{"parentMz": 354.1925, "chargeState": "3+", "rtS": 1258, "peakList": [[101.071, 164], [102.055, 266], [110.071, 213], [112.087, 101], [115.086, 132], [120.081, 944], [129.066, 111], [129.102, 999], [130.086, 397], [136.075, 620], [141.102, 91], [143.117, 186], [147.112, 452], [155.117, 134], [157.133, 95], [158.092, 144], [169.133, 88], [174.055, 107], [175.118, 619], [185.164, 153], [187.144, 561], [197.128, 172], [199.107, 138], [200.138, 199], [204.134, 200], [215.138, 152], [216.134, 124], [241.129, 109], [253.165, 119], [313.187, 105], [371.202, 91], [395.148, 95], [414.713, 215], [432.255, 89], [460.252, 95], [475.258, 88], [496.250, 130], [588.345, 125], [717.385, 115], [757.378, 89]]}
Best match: ITEEIRDGK [almost certain]
Mods: none
Theoretical neutral mass: 1059.5560 Da
Precursor mass error: -0.3 ppm
Explained intensity: 43%
Cleavages seen: 6 of 8
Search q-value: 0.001
Protein: Keratin, type I cuticular Ha6 (KRT36, O76013)
Position in protein: 446-454
Species: Homo sapiens
Measured neutral mass: 1059.556 Da
Termini: one end was not made by the enzyme
Ion assignments: Imm-E (102.055) | Imm-R-NH3 (112.087) | y1-H2O (129.102) | y1-NH3 (130.086) | y1 (147.112) | a2 (187.144) | b2-H2O (197.128) | y2 (204.134) | b2 (215.138) | y7-H2O++ (414.713) | y4 (475.258) | y5 (588.345) | y6 (717.385)

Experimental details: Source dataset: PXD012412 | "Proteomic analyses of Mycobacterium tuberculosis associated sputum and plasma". Species listed for the study: Mycobacterium tuberculosis and Homo sapiens. Proteins digested by filter-aided sample preparation (FASP) with trypsin; shotgun LC-MS/MS on an Ultimate 3000 nano-LC coupled to a Q Exactive mass spectrometer, data-dependent acquisition. Sample details: extract: FASP tryptic digest. Protein digestion was performed with trypsin. Precursors were fragmented using HCD; instrument: Q Exactive.